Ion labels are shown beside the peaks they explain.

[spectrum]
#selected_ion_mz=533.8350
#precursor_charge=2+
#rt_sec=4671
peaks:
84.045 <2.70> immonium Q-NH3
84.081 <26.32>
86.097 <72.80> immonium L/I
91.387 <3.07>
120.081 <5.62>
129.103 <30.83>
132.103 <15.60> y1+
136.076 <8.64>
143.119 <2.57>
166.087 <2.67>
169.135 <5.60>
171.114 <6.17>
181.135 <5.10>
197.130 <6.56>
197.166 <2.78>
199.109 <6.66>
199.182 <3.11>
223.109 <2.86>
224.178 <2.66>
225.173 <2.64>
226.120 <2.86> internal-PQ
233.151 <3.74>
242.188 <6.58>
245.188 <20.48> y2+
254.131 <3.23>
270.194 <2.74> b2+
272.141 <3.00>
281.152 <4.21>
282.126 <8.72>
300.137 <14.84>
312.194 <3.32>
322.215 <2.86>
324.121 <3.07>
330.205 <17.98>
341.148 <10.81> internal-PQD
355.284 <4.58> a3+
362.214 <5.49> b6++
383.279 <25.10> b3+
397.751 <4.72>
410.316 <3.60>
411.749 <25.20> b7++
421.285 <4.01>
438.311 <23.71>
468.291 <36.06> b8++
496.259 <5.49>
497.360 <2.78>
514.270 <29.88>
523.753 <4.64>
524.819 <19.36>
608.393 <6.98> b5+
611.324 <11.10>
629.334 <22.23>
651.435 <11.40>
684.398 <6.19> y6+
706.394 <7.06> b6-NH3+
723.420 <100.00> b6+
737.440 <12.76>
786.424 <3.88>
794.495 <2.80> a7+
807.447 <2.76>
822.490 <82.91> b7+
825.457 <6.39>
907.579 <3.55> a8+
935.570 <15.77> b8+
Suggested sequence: RILPQDVIL (0.99)
Modified residues: none
Precursor mass error: +0.8 ppm
Explained intensity: 55%
Backbone bonds with an ion: 6 of 8
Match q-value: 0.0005
Source protein: Probable ATP-dependent RNA helicase DDX27 (DDX27, Q96GQ7)
Protein positions: 558-566
Observed mass: 1065.655 Da
Stretches of unproven order: R1-I2, P4-Q5

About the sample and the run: The sample derives from Homo sapiens. Conditions of this sample: run type: fraction series; strain: SK-N-MC expressing HLA-A*02:01; material: cells; health: Ewing sarcoma; treatment: interferon gamma; dose: 100 IU/mL; time: 24 h; extract: HLA class I peptides (bb7.2 immunoprecipitation); fraction: 7. The workflow contained no protease digestion step. Spectra were acquired by HCD fragmentation; the instrument was Orbitrap Fusion.